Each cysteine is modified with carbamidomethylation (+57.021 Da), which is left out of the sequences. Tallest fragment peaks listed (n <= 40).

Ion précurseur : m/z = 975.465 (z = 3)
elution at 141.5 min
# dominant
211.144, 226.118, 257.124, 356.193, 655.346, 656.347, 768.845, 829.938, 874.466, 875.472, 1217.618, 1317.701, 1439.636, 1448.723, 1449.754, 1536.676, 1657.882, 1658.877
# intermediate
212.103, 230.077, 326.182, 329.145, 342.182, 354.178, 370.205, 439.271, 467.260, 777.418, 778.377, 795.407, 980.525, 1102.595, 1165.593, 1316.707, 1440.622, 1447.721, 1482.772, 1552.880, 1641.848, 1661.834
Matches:
1. AASAAGVDGVLVVDYPPEECESFAALMR (prob. 60%)
2. something else (prob. 40%)
Peaks accounted for: y7 (795.41); y12 (1439.64); y13 (1536.68); y13++ (768.85); y7-H2O (777.42); y7-NH3 (778.38); b3-H2O (212.10); b5-H2O (354.18)

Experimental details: The sample was taken from Cupriavidus metallidurans CH34. Recorded for this sample: medium: Tris-buffered mineral salt medium with sodium gluconate. Proteolysis: trypsin. For these measurements the instrument was Orbitrap Exploris 480 and fragmentation was done by HCD.